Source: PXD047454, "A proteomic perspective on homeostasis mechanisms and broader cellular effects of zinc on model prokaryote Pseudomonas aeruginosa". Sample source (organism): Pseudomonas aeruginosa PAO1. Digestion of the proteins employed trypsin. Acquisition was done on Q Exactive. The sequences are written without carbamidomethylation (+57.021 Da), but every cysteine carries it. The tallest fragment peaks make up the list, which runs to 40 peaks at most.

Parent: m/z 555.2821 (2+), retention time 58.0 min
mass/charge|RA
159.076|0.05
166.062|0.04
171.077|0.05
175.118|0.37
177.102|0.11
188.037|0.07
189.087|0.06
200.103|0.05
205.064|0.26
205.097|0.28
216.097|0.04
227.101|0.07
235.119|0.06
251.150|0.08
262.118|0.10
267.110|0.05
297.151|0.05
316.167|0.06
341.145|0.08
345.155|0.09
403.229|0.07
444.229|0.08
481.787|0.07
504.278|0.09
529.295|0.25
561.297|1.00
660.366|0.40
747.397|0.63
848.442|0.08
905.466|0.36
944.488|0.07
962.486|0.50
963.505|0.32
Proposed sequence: FGGTSVGTVER
Confidence in the match: 0.99
Modified residues: none | Molecular formula: C47H76N14O17 | Monoisotopic mass: 1108.5513 Da | Precursor mass error: -1.5 ppm | Intensity explained: 73% | Bond coverage: 9 of 10 | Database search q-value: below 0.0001 | Stretches of unproven order: V9-E10
Peak assignments:
| m/z | ion |
|---|---|
| 159.076 | int. GT |
| 171.077 | int. TS-H2O |
| 175.118 | y1 |
| 177.102 | a2 |
| 189.087 | int. TS |
| 205.097 | b2 |
| 216.097 | int. GGT |
| 262.118 | b3 |
| 345.155 | b4-H2O |
| 403.229 | y3 |
| 444.229 | y9-H2O(2+) |
| 504.278 | y4 |
| 561.297 | y5 |
| 660.366 | y6 |
| 747.397 | y7 |
| 848.442 | y8 |
| 905.466 | y9 |
| 962.486 | y10 |